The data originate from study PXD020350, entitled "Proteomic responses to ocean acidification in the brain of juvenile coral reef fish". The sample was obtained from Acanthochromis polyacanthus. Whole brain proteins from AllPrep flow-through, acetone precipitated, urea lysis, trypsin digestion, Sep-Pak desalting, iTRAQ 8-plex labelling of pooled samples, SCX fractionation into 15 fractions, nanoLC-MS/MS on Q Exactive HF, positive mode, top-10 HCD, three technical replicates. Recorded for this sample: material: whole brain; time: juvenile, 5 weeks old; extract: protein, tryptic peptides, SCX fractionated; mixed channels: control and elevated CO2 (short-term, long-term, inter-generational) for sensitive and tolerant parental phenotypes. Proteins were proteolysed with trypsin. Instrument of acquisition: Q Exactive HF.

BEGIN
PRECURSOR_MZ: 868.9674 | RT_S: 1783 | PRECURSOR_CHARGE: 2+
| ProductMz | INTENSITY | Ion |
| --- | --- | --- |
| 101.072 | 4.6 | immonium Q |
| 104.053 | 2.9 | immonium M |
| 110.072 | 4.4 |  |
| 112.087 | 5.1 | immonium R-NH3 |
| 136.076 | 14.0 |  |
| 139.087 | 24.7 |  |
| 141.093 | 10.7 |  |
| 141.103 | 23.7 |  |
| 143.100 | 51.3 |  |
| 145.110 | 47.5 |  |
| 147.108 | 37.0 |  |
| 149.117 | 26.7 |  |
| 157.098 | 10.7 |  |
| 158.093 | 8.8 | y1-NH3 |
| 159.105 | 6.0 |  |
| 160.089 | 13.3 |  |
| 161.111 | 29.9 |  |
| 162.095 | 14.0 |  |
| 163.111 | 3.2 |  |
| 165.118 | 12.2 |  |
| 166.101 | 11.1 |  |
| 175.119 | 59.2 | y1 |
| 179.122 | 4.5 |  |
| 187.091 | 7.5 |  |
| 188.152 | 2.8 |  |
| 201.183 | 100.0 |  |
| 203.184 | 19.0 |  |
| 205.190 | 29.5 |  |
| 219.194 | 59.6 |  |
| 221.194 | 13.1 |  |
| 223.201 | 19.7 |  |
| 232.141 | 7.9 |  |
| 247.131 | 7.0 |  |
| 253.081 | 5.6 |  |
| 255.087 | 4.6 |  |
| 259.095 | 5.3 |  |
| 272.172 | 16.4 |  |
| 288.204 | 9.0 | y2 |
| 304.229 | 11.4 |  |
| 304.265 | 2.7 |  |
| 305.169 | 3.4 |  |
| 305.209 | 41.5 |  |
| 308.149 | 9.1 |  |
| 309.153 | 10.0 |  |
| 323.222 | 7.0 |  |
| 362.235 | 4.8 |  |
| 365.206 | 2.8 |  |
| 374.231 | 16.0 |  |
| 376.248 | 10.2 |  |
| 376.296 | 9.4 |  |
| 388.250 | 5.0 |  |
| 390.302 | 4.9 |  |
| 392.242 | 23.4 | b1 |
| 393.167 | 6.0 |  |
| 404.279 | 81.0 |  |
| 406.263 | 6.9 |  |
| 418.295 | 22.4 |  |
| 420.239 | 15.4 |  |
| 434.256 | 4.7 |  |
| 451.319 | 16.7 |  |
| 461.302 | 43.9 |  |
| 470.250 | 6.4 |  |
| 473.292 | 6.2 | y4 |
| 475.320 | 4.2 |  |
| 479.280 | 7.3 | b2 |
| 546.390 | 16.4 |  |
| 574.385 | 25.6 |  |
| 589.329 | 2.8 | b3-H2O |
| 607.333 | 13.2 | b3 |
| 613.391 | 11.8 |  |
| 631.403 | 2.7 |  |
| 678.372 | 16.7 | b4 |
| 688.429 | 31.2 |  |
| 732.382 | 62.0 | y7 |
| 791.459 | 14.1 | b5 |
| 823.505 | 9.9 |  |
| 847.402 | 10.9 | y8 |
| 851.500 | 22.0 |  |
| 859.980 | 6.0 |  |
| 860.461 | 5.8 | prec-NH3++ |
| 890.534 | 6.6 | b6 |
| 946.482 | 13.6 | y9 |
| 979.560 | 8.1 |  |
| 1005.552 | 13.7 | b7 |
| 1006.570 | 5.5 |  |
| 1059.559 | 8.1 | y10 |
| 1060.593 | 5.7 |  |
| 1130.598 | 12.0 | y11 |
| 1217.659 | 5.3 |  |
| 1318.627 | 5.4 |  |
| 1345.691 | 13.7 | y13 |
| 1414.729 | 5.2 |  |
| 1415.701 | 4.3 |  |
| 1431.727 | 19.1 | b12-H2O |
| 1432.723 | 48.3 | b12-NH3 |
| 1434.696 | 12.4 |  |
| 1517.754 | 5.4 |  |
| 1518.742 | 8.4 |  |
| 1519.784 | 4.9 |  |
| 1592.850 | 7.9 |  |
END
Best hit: [iTRAQ8plex]-SSQAIVDGAMNALR
How sure: confident
Lower-ranked matches: none found
Mods: an iTRAQ 8-plex tag on the N-terminus; Chemical formula: C65[13C]7H125N22[15N]O24S; Bond coverage: 10 of 13; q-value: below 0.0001; Protein's organism: Acanthochromis polyacanthus